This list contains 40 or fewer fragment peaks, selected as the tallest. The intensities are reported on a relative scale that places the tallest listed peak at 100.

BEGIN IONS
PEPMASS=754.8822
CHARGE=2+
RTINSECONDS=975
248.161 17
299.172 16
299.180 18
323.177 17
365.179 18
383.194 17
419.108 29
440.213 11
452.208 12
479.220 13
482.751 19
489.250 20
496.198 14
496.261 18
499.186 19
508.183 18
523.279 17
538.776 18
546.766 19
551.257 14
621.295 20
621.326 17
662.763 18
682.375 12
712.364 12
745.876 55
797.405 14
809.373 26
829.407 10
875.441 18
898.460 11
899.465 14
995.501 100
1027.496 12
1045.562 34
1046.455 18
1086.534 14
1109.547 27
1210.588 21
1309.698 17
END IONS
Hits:
#1 QAVTNPTN[Deamidated]TVYATK, 0.99
Modified residues: deamidation on N8
Formula: C65H105N17O24
Explained intensity: 47%
Bonds covered: 8 of 13
Neutral mass: 1507.750 Da
Peaks accounted for: 995.501 y9, 745.876 prec-H2O²⁺, 1109.547 y10, 809.373 b8-H2O, 1210.588 y11, 489.250 y9-H2O²⁺, 546.766 y10-NH3²⁺, 248.161 y2, 383.194 b4-NH3, 299.172 b3, 797.405 y7, 682.375 y6, 1027.496 b10, 712.364 b7, 898.460 y8

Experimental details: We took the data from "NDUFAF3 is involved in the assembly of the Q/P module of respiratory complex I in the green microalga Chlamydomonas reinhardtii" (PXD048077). The sample was sourced from Chlamydomonas reinhardtii. The sample: material: purified mitochondria; extract: immunoprecipitation eluate. Proteins were subjected to digestion with trypsin. The measurements were made on Q Exactive.